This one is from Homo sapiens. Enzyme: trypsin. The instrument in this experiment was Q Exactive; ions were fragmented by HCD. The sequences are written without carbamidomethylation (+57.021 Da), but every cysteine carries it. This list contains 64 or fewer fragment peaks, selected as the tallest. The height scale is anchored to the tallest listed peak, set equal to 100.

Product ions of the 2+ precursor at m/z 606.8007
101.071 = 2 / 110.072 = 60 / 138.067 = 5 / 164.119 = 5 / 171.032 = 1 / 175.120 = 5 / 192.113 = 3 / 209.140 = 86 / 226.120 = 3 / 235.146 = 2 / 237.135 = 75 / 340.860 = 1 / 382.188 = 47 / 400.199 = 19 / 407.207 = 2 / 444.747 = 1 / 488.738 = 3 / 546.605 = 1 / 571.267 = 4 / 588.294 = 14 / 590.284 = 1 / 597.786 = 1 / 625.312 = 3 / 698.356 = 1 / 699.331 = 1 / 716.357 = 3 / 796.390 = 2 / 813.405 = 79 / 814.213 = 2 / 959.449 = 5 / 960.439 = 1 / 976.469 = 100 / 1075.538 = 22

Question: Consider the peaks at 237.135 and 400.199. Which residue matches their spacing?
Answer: The gap amounts to 163.064; the matching residue is tyrosine (Y) at residue mass 163.063.

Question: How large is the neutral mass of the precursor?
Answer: Applying (m/z − 1.00728) × 2 yields 1211.587 Da.

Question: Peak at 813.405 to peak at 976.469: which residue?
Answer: The spacing comes out at 163.064. That corresponds to tyrosine (Y), residue mass 163.063.

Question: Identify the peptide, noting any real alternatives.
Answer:
1) HVYPQPGMQR [high, 99%]

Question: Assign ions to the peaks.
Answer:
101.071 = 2 imm Q / 110.072 = 60 imm H / 138.067 = 5 ? / 164.119 = 5 ? / 171.032 = 1 ? / 175.120 = 5 y1 / 192.113 = 3 ? / 209.140 = 86 a2 / 226.120 = 3 int(PQ) / 235.146 = 2 ? / 237.135 = 75 b2 / 340.860 = 1 ? / 382.188 = 47 b3-18 / 400.199 = 19 b3 / 407.207 = 2 y7^2 / 444.747 = 1 ? / 488.738 = 3 y8^2 / 546.605 = 1 ? / 571.267 = 4 y5-17 / 588.294 = 14 y5 / 590.284 = 1 ? / 597.786 = 1 ? / 625.312 = 3 b5 / 698.356 = 1 ? / 699.331 = 1 y6-17 / 716.357 = 3 y6 / 796.390 = 2 ? / 813.405 = 79 y7 / 814.213 = 2 ? / 959.449 = 5 y8-17 / 960.439 = 1 ? / 976.469 = 100 y8 / 1075.538 = 22 y9

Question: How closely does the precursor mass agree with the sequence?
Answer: The expected m/z is 606.8008, making the error -0.1 ppm.